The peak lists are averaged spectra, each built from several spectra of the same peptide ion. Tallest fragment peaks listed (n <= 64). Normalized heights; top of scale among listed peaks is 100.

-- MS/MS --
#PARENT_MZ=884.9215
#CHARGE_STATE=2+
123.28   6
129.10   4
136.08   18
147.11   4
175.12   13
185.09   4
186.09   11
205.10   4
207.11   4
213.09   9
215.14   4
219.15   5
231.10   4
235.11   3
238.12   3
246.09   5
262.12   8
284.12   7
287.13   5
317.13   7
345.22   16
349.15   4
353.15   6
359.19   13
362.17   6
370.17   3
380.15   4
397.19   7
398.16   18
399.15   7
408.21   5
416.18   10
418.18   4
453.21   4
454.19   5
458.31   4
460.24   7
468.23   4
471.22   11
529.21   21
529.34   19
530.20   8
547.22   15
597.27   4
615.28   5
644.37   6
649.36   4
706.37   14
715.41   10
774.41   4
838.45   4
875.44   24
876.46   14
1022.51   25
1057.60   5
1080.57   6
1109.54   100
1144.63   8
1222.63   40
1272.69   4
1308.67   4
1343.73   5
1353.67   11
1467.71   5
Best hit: ETANMISFC(cam)ADAIGIR
Posterior probability: 99%
Modifications: carbamidomethylation on C9; Theoretical neutral mass: 1767.8284 Da; Intensity explained: 64%; Bond coverage: 13 of 15; Source protein: Putative carbamoyltransferase YgeW (ygeW, Q46803); Position in protein: 107-122; Species: Escherichia coli; Stretches of unproven order: E1-T2, G14-I15
Annotated peaks: 175.12 (y1); 345.22 (y3); 458.31 (y4); 529.34 (y5); 644.37 (y6); 715.41 (y7); 875.44 (y8); 1022.51 (y9); 1109.54 (y10); 1222.63 (y11); 1353.67 (y12); 1467.71 (y13); 231.10 (b2); 416.18 (b4); 547.22 (b5); 213.09 (b2-H2O); 284.12 (b3-H2O); 398.16 (b4-H2O); 399.15 (b4-NH3); 529.21 (b5-H2O); 186.09 (AN internal); 207.11 (SF-CO internal); 235.11 (SF internal); 246.09 (NM internal); 287.13 (TAN internal); 317.13 (ANM internal); 418.18 (TANM internal)

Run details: This sample is of Escherichia coli origin. Frag. method: HCD.